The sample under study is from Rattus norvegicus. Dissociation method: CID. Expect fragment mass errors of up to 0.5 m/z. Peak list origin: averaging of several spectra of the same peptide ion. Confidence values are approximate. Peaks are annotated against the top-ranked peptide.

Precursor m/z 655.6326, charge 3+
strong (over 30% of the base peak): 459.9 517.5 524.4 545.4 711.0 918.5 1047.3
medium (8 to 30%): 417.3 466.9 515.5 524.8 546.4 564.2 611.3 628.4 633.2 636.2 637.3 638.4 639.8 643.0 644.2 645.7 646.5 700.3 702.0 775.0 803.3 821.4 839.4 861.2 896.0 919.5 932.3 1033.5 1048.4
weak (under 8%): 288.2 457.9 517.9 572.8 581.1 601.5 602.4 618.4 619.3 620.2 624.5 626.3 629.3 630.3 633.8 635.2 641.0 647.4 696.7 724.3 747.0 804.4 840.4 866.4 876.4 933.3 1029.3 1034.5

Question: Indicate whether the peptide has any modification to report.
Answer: No, nothing to report.

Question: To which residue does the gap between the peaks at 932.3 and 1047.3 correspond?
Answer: That is a gap of 115.0, so it matches aspartate (D) (residue mass 115.0).

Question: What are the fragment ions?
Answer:
y2: 288.2
y3: 417.3
y4: 545.4
y6: 821.4
y7: 918.5
y7++: 459.9
y8: 1033.5
y8++: 517.5
b9: 932.3
b9++: 466.9
b10: 1047.3
b10++: 524.4
b14++: 775.0
b15++: 839.4
b16++: 896.0
b13-H2O++ or y12-H2O++: 702.0
y12++ or b13++: 711.0
y4 isotope: 546.4
y7 isotope: 919.5
b9 isotope: 933.3
y8 isotope: 1034.5
b10 isotope: 1048.4

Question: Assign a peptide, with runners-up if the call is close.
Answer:
1. DAKDDDSGQDPYIQELR, 99%